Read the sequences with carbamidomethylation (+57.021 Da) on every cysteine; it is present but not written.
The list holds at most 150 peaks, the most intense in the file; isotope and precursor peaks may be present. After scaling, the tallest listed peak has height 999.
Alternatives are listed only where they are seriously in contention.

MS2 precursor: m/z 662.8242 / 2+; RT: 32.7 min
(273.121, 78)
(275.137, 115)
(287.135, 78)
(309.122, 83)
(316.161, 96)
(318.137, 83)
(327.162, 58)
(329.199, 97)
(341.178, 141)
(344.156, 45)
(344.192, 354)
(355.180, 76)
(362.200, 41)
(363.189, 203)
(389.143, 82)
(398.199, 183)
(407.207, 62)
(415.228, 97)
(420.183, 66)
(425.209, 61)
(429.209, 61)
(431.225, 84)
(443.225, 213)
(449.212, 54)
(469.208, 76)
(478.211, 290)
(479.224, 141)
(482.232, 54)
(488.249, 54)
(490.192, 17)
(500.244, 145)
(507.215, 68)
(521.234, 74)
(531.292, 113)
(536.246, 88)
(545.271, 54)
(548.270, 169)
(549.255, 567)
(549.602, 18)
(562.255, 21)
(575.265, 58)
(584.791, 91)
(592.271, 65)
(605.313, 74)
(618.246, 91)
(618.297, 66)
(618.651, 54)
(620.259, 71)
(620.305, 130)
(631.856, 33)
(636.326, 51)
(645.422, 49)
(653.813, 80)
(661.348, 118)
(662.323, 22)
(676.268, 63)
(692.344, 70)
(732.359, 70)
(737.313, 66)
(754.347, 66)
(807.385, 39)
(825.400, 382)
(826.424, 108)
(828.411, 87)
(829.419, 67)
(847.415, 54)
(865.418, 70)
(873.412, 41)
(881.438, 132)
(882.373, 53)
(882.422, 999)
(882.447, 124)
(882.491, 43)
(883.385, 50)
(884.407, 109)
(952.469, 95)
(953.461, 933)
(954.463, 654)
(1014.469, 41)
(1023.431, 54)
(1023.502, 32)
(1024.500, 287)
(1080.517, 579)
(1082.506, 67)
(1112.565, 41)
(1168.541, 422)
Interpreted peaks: 363.189 = y(3) +N(deam)TK | 478.211 = y(4) +D | 549.255 = y(5) +A | 825.400 = y(7) +YI | 882.422 = y(8) +G | 953.461 = y(9) +A | 1024.500 = y(10) +A | 1168.541 = y(12) +SG | 443.225 = b(6) | 500.244 = b(7) +G | 847.415 = b(10) +YIA | 807.385 = y(7)-H2O | 425.209 = b(6)-H2O | 482.232 = b(7)-H2O | 415.228 = a(6) | 653.813 = p-H2O²⁺ | 287.135 = internal-SGAA | 954.463 = y(9) 13C
Rank 1: GVSGAAGYIADN(deam)TK (confidence 95%)
Molecular formula: C56H89N15O22 | Theoretical neutral mass: 1323.6307 Da | Bond coverage: 8 of 13 | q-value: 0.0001 | Protein: Susd and RagB outer membrane lipoprotein (SAMN05444388_10227, A0A1M5IBB6) | Residues: 387-400 | Organism: Flavobacterium johnsoniae | Order not fixed by the main ion series: G1-V2, S3-G4, Y8-I9, N12-K14

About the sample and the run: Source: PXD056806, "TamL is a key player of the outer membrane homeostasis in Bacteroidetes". Sample from Flavobacterium johnsoniae. Recorded for this sample: medium: CYE medium. Digestion protease: trypsin. The peptides were measured on timsTOF Pro.